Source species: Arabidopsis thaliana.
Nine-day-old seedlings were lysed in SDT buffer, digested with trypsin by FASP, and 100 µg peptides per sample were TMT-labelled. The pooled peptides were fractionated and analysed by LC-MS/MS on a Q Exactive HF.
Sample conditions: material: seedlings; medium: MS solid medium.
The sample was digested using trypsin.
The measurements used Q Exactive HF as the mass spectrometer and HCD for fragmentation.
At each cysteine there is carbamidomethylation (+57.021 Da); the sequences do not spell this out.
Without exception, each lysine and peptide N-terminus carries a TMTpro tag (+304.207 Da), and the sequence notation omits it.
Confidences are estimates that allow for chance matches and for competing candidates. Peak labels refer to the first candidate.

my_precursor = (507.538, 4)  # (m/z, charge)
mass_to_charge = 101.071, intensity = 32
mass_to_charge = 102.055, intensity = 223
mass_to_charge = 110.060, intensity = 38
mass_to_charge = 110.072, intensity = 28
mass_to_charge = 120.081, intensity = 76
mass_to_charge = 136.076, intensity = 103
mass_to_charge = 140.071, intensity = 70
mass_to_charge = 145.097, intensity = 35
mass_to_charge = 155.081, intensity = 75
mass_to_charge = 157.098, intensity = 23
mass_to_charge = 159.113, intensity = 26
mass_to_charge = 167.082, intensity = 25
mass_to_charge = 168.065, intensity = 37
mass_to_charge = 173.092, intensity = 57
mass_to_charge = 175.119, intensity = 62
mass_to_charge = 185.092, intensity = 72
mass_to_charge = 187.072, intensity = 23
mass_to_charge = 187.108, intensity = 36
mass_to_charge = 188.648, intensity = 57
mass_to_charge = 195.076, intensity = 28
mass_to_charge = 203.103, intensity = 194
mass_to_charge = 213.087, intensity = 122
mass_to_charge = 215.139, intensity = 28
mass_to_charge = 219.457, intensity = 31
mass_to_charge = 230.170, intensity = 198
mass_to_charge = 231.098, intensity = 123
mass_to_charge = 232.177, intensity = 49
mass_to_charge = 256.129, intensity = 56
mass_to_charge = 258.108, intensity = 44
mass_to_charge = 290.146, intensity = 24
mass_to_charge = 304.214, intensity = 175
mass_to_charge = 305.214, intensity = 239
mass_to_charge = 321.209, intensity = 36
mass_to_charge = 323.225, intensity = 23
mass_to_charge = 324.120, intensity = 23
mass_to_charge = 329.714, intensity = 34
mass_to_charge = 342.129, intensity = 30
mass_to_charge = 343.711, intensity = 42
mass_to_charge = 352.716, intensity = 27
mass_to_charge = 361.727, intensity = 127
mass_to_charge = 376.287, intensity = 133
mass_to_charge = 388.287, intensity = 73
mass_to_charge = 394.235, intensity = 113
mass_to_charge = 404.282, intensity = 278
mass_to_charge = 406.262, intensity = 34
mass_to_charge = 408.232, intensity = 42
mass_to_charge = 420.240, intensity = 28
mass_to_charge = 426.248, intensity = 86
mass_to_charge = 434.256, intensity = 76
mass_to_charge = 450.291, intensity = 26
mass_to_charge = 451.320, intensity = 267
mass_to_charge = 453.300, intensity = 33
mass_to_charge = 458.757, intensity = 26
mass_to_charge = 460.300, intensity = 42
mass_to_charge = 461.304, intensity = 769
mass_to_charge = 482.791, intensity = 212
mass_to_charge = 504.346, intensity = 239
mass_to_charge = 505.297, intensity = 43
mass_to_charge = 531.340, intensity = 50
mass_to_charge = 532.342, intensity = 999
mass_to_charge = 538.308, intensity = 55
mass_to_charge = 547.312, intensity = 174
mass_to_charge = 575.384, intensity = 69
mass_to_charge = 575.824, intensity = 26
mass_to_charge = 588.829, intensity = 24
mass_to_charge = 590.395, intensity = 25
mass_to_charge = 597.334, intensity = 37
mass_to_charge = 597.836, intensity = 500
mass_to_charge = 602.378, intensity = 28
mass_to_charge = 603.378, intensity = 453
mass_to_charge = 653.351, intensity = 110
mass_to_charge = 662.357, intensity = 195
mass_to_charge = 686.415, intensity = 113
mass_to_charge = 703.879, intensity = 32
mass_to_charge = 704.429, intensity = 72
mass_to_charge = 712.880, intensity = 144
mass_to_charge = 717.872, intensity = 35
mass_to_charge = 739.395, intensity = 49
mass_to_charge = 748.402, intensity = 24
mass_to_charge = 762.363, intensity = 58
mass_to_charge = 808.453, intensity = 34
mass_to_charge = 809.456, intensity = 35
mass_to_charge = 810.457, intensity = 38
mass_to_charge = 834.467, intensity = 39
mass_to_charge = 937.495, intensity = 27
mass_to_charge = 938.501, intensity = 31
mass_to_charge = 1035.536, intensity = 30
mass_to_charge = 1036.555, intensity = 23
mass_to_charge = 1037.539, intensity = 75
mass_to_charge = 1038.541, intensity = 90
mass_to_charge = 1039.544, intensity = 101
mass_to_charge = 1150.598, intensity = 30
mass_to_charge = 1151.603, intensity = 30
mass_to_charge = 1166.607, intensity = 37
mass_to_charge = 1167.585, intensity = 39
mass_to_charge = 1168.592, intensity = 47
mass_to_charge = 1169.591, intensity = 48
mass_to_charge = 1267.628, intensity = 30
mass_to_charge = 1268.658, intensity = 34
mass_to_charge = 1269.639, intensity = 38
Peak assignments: 102.055 = immonium E; 145.097 = AT-28 internal; 155.081 = AT-18 internal; 173.092 = AT internal; 203.103 = TE-28 internal; 213.087 = TE-18 internal; 231.098 = TE internal; 304.214 = y2^2; 305.214 = cleaved tag; 361.727 = y3^2; 376.287 = a1; 404.282 = b1; 426.248 = y4^2; 451.320 = y1; 461.304 = b2; 482.791 = y5^2; 504.346 = a3; 532.342 = b3; 538.308 = y6-18^2; 547.312 = y6^2; 575.384 = a4; 588.829 = y7-18^2; 590.395 = y2-17; 597.836 = y7^2; 603.378 = b4; 653.351 = y8-18^2; 662.357 = y8^2; 686.415 = b5-18; 703.879 = y9-18^2; 704.429 = b5; 712.880 = y9^2; 739.395 = y10-18^2; 748.402 = y10^2; 834.467 = y4-17
Sequences that fit:
1. VGAATETELEDRK (very high)
PTMs: only the fixed ones
Formula: C74[13C]14H149N19[15N]4O30
Calculated mass: 2026.1192 Da
Explained intensity: 68%
Bond coverage: 12 of 12
Precursor neutral mass: 2026.123 Da
Stretches of unproven order: none